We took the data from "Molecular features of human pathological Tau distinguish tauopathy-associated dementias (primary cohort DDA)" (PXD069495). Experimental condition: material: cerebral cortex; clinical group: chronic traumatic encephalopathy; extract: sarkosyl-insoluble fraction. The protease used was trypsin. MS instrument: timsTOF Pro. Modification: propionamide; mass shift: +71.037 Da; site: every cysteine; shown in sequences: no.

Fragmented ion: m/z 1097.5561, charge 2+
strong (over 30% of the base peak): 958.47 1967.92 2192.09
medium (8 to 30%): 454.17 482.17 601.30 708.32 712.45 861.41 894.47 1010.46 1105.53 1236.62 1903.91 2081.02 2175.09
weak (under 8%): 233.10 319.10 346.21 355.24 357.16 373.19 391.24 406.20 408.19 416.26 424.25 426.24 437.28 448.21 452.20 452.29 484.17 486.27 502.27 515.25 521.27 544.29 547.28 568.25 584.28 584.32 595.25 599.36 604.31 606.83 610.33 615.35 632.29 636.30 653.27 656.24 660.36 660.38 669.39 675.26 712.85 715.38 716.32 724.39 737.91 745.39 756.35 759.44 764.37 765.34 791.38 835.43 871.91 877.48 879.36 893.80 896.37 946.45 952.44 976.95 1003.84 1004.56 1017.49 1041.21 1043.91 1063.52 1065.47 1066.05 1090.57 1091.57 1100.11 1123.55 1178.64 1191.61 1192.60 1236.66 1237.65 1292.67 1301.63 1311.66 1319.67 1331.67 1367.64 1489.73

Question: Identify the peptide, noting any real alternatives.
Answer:
1. ILPQFLDDFFPPQDIM[Oxidation]NK 99%

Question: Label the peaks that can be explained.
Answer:
mz,ion
373.19,int PQF
408.19,y3
452.29,b4
486.27,int LPQF
521.27,y4
599.36,b5
601.30,int PQFLD
636.30,y5
712.45,b6
764.37,y6
861.41,y7
871.91,y14(2+)
894.47,y8-CH4SO
958.47,y8
1105.53,y9
1236.62,b10
1367.64,y11
1967.92,y16
2081.02,y17

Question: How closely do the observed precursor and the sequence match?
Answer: Calculated m/z 1097.5481 implies an error of +7.3 ppm.

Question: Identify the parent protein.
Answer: Huntingtin (HTT, P42858), residues 2979 to 2996.

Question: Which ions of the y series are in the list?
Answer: y3, y4, y5, y6, y7, y8, y9, y11, y14, y16 and y17.

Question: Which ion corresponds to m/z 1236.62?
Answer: Assignment for m/z 1236.62: b10, i.e. the first 10 residues (ILPQFLDDFF), charge 1+.